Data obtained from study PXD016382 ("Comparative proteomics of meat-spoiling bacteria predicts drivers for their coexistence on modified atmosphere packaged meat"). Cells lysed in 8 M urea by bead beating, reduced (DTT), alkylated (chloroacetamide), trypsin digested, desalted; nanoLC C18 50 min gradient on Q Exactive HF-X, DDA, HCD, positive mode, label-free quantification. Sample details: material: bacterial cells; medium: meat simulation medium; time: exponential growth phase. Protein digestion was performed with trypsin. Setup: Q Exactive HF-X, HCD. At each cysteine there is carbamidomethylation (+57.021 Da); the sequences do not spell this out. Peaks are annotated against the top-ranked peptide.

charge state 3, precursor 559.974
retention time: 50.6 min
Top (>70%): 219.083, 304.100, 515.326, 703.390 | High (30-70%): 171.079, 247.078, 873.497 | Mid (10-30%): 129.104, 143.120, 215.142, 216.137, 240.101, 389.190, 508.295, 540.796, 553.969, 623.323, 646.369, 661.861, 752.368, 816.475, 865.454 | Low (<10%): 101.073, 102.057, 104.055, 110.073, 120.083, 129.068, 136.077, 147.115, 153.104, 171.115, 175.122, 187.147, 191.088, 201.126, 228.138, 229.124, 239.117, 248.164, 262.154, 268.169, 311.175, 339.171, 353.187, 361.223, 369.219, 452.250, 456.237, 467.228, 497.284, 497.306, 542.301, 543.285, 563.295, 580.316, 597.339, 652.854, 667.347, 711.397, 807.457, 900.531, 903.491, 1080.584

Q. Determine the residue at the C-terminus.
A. R (arginine).

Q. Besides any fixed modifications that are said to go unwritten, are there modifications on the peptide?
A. No.

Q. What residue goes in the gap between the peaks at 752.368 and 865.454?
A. Peak-to-peak difference 113.086; matches leucine or isoleucine (L/I), residue mass 113.084.

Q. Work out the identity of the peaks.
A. 175.122: y1; 262.154: y2; 361.223: y3; 508.295: y4; 623.323: y5; 752.368: y6; 865.454: y7; 497.284: y8 2+; 1080.584: y9; 540.796: y9 2+; 597.339: y10 2+; 661.861: y11 2+; 711.397: y12 2+; 652.854: y11-H2O 2+; 239.117: b2-H2O; 240.101: b2-NH3; 339.171: b3-NH3; 467.228: b4-H2O; 580.316: b5-H2O; 667.347: b6-H2O; 101.073: a1; 553.969: precursor-H2O 3+; 102.057: imm E; 120.083: imm F

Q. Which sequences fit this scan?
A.
- QQVEISKLEDFVSR - 0.99
Probable co-eluting peptide: DMGIGMPGLTK, charge 2, m/z 560.29; its peaks: 147.115: y1; 247.078: b2; 248.164: y2; 304.100: b3; 515.326: y5; 646.369: y6; 703.390: y7; 816.475: y8; 873.497: y9